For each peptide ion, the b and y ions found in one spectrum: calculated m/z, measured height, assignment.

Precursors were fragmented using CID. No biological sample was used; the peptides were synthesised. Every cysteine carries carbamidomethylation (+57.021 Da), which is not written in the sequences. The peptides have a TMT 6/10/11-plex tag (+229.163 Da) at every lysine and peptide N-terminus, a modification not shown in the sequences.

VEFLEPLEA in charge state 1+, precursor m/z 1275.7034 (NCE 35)
429.234:10 (y4) | 458.281:140 (b2) |
605.350:270 (b3) | 718.434:400 (b4) |
847.476:999 (b5) | 944.529:80 (b6) |
1057.613:200 (b7) | 1186.656:519 (b8)

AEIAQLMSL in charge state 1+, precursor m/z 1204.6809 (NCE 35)
430.250:170 (b2) | 543.334:190 (b3) |
614.371:250 (b4) | 742.430:729 (b5) |
855.514:999 (b6) | 986.554:939 (b7) |
1073.586:559 (b8)

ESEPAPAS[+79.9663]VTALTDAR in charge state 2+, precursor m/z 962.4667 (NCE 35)
359.213:250 (b1) | 361.183:20 (y3) |
446.245:110 (b2) | 462.231:60 (y4) |
507.237:10 (y9(2+)) | 542.755:20 (y10(2+)) |
575.315:999 (y5) | 591.282:20 (y11(2+)) |
626.800:40 (y12(2+)) | 646.352:140 (y6) |
672.340:90 (b4) | 675.327:30 (y13(2+)) |
743.377:569 (b5) | 747.400:220 (y7) |
783.364:50 (y15(2+)) | 840.430:20 (b6) |
846.468:310 (y8) | 911.467:140 (b7) |
1013.466:30 (y9) | 1078.466:10 (b8) |
1084.503:120 (y10) | 1181.556:280 (y11) |
1252.593:400 (y12) | 1349.619:529 (b11) |
1462.703:80 (b12) | 1478.689:10 (y14) |
1563.750:80 (b13) | 1565.721:160 (y15) |
1678.777:250 (b14) | 1749.815:40 (b15)

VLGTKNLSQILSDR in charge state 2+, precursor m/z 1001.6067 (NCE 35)
329.239:180 (b1) | 377.178:70 (y3) |
442.323:190 (b2) | 490.262:80 (y4) |
499.344:70 (b3) | 592.892:80 (b7(2+)) |
600.392:60 (b4) | 603.346:60 (y5) |
636.408:90 (b8(2+)) | 700.437:490 (b9(2+)) |
701.914:130 (y10(2+)) | 731.405:70 (y6) |
752.438:70 (y11(2+)) | 756.979:490 (b10(2+)) |
780.949:260 (y12(2+)) | 813.521:380 (b11(2+)) |
818.437:200 (y7) | 837.491:639 (y13(2+)) |
857.037:90 (b12(2+)) | 914.551:999 (b13(2+)) |
931.521:160 (y8) | 957.650:200 (b5) |
1045.564:160 (y9) | 1071.693:190 (b6) |
1184.777:200 (b7) | 1271.809:100 (b8) |
1399.867:140 (b9) | 1402.822:90 (y10) |
1503.869:60 (y11) | 1512.951:100 (b10) |
1560.891:270 (y12) | 1626.035:70 (b11) |
1673.975:240 (y13) | 1713.068:30 (b12) |
1828.094:519 (b13)

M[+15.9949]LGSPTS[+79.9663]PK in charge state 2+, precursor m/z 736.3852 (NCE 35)
376.276:80 (y1) | 377.206:50 (b1) |
463.233:20 (y6(2+)) | 473.328:999 (y2) |
490.290:30 (b2) | 491.744:10 (y7(2+)) |
547.311:30 (b3) | 634.343:100 (b4) |
640.327:30 (y3) | 832.444:30 (b6) |
838.427:100 (y5) | 982.481:20 (y7) |
999.442:20 (b7) | 1095.565:20 (y8) |
1096.495:20 (b8)